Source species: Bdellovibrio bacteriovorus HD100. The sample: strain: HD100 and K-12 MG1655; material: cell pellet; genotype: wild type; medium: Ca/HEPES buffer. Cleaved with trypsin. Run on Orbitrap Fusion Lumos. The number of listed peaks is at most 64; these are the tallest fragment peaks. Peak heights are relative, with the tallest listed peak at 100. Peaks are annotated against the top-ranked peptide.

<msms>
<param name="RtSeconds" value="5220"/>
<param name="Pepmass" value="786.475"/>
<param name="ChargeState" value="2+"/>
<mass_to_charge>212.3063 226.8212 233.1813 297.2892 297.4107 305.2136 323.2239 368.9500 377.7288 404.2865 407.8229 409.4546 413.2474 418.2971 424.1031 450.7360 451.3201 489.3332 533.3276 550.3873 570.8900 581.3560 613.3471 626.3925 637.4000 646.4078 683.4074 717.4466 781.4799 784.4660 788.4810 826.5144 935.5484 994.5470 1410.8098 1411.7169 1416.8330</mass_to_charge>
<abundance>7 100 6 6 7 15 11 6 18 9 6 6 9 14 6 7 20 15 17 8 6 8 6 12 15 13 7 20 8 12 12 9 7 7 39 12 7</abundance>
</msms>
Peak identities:
305.2136,whole tag
404.2865,b1
451.3201,y1
533.3276,b2
637.4000,y2
646.4078,b3
717.4466,b4
784.4660,y3
788.4810,b5
935.5484,b6
Top hit: (+304.21)-VELAAFWK(+304.21)
Assignment confidence: high
PTMs: a TMTpro tag on the N-terminus and a TMTpro tag on K8
Elemental formula: C64[13C]14H120N12[15N]4O17
Calculated mass: 1570.9368 Da
Explained intensity: 28%
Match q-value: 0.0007
Source protein: STAS/SEC14 domain-containing protein (Bd0310, Q6MQZ1)
Protein positions: 76-83
Taxon: Bdellovibrio bacteriovorus
Order not fixed by the main ion series: none